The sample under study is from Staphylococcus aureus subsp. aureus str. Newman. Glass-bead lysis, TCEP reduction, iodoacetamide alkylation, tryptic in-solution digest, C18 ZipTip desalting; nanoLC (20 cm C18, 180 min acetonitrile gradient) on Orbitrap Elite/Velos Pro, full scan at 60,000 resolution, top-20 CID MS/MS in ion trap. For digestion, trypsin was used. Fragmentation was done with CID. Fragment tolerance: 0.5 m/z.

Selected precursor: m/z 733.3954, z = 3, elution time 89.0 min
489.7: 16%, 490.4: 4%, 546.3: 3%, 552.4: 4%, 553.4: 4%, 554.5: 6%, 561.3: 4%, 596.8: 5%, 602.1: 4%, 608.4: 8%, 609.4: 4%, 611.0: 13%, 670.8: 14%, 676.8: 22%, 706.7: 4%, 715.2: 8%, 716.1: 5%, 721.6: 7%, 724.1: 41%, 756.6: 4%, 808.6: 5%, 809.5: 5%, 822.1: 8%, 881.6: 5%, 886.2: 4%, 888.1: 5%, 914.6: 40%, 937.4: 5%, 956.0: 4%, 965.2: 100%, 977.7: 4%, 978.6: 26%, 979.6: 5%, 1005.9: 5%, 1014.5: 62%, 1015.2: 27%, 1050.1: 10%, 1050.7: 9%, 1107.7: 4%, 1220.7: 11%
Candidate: VAVTGQMHGPELPNTIEVLGK[Label:13C(6)15N(2)], probability 99%
Chemical formula: C90[13C]6H160N24[15N]2O30S
Calculated mass: 2197.1656 Da
Mass error: -0.6 ppm
Intensity explained: 66%
Backbone bonds with an ion: 11 of 20
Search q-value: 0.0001
Protein: Glutamate--tRNA ligase (gltX, A6QEI0)
Protein positions: 453-473
Neutral mass: 2197.164 Da
Fragment matches:
m/z 489.7: b(10)^2 or y(9)^2
m/z 546.3: y(10)^2
m/z 553.4: y(5)
m/z 554.5: b(11)^2
m/z 611.0: b(12)^2 or y(11)^2
m/z 676.8: y(19)^3
m/z 756.6: y(14)^2
m/z 822.1: y(15)^2
m/z 886.2: y(16)^2
m/z 888.1: b(17)^2
m/z 914.6: y(17)^2
m/z 956.0: y(18)-H2O^2
m/z 965.2: y(18)^2
m/z 978.6: y(9)
m/z 979.6: y(9) isotope
m/z 1014.5: y(19)^2
m/z 1050.1: y(20)^2
m/z 1107.7: b(11)
m/z 1220.7: b(12) or y(11)